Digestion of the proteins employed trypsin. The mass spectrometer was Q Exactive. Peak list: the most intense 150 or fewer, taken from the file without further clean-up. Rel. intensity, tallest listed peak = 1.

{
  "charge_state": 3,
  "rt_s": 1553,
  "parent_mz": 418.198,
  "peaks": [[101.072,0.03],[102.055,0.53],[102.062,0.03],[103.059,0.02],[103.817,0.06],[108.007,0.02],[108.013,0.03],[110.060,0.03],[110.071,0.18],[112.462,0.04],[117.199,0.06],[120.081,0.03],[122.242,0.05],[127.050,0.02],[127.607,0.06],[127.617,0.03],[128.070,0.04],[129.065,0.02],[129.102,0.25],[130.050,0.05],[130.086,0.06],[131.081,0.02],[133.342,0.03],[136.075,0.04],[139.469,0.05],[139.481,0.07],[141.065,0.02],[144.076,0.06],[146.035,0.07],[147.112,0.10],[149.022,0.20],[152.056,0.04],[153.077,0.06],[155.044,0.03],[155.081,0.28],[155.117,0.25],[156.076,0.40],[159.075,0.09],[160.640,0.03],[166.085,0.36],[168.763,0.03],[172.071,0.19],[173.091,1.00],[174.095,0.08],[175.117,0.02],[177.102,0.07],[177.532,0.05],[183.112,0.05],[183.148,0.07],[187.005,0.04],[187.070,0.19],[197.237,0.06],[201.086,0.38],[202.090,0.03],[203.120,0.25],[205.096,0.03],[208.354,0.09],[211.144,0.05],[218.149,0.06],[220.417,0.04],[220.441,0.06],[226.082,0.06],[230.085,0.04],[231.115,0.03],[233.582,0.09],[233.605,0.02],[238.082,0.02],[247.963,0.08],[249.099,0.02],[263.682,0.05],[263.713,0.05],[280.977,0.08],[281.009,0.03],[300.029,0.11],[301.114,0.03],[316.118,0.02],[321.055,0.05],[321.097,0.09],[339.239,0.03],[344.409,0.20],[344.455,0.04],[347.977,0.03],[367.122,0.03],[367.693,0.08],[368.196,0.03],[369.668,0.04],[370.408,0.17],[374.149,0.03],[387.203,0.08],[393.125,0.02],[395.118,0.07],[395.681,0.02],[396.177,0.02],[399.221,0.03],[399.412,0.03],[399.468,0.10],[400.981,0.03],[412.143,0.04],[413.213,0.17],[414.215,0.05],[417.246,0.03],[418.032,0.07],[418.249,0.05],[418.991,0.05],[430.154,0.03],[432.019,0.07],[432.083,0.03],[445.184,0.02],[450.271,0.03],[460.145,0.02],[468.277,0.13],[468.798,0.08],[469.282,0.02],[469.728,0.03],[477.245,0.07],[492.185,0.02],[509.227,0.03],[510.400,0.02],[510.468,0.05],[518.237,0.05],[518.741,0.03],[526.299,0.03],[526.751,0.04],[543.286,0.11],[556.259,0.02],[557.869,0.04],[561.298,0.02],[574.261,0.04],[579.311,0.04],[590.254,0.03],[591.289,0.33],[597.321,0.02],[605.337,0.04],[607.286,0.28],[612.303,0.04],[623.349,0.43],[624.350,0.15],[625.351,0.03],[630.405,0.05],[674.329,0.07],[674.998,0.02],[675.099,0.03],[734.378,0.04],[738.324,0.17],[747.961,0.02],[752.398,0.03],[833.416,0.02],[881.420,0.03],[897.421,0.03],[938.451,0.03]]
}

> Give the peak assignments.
[(156.076, "y1"), (413.213, "y3"), (526.299, "y4"), (623.349, "y5"), (752.398, "y6"), (938.451, "y8"), (469.728, "y8²⁺"), (526.751, "y9²⁺"), (201.086, "b2"), (605.337, "y5-H2O"), (734.378, "y6-H2O"), (367.693, "y6-H2O²⁺"), (518.237, "y9-NH3²⁺"), (173.091, "a2"), (301.114, "int ENG"), (339.239, "int PIK"), (430.154, "int ENGE"), (468.277, "int EPIK"), (102.055, "E immonium"), (110.071, "H immonium"), (103.059, "E immonium isotope"), (174.095, "a2 isotope"), (202.090, "b2 isotope"), (368.196, "y6-H2O²⁺ isotope"), (414.215, "y3 isotope"), (469.282, "int EPIK isotope"), (518.741, "y9-NH3²⁺ isotope"), (624.350, "y5 isotope"), (625.351, "y5 2nd isotope")]

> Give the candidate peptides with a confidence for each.
AENGEEPIKEH
Assignment confidence: confident, 99%

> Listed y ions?
y1, y3, y4, y5, y6, y8 and y9.

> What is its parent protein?
Septum site-determining protein MinD (minD, P0AEZ5, Escherichia coli), residues 167 to 177.

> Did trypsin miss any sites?
1 found, after K9.